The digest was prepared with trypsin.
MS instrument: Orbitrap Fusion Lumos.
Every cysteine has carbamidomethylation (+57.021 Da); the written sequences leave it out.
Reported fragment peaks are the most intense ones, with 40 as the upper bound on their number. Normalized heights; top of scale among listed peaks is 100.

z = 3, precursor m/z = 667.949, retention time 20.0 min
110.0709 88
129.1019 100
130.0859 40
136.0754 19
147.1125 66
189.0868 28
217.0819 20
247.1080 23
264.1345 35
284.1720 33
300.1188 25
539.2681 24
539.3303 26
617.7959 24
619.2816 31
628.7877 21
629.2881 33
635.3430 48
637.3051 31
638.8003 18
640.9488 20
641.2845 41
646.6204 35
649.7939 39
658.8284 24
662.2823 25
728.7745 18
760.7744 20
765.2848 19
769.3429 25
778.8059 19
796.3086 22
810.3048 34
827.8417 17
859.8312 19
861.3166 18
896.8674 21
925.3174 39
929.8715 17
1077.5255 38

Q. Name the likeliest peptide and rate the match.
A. DTTM[+15.9949]HYCPGCSHGVVHK
Confidence: 98%

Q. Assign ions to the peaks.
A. {"y1-H2O": 129.1019, "immonium H": 110.0709, "y1": 147.1125, "y1-NH3": 130.0859, "b7": 925.3174, "y10": 1077.5255, "prec-CH4SO(3+)": 646.6204, "b14(2+)": 810.3048, "y2": 284.1720, "y11(2+)": 619.2816, "a2": 189.0868, "y5": 539.3303, "b3-H2O": 300.1188, "y13(2+)": 769.3429, "y10(2+)": 539.2681, "b13(2+)": 760.7744, "b2": 217.0819, "immonium Y": 136.0754, "b15(2+)": 859.8312, "b6": 765.2848, "b7-CH4SO": 861.3166}